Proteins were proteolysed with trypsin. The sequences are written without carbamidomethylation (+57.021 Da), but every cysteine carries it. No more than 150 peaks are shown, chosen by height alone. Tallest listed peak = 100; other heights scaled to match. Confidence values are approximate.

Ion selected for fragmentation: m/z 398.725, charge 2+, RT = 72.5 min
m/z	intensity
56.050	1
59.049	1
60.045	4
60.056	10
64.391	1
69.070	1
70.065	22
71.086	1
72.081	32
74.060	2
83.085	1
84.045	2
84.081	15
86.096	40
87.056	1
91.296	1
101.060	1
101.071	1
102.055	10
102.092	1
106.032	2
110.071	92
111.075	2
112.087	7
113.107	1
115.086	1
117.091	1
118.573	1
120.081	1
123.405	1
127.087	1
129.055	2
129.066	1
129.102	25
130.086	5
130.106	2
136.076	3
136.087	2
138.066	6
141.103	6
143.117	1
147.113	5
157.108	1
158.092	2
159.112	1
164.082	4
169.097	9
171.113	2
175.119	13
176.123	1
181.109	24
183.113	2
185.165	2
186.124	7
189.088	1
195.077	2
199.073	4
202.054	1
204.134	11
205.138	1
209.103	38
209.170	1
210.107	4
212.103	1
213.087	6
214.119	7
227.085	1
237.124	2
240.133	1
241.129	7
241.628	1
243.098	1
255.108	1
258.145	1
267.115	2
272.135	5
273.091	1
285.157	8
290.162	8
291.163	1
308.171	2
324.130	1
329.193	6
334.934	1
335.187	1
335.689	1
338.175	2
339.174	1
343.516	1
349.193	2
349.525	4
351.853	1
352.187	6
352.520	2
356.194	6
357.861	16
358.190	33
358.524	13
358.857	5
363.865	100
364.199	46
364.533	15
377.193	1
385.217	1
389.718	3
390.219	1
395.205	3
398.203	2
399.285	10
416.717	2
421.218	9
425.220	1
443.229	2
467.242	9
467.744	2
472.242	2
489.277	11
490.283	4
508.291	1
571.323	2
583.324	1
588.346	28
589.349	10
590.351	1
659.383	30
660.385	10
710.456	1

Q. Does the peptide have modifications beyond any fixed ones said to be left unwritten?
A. None.

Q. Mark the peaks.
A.
- 110.071: immonium H
- 86.096: immonium L/I
- 209.103: b2
- 72.081: immonium V
- 659.383: y6
- 588.346: y5
- 181.109: a2
- 175.119: y1
- 489.277: y4
- 589.349: y5 M+1
- 660.385: y6 M+1
- 290.162: b3-18
- 112.087: immonium R-17
- 272.135: y2-17
- 490.283: y4 M+1
- 210.107: b2 M+1
- 60.045: immonium S
- 389.718: parent-18(2+)
- 395.205: b4
- 158.092: y1-17
- 111.075: immonium H M+1
- 308.171: b3
- 571.323: y5-17
- 377.193: b4-18
- 240.133: internal AVS-18
- 157.108: y1-18
- 508.291: b5
- 390.219: parent-18(2+) M+1
- 258.145: internal AVS
- 291.163: b3-18 M+1
- 590.351: y5 M+2
- 176.123: y1 M+1
- 385.217: y3-17
- 87.056: immonium N

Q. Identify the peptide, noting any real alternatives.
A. HAVSLNR (almost certain, 99%)

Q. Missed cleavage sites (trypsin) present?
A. Missed cleavages: none.

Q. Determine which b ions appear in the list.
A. b2, b3, b4 and b5.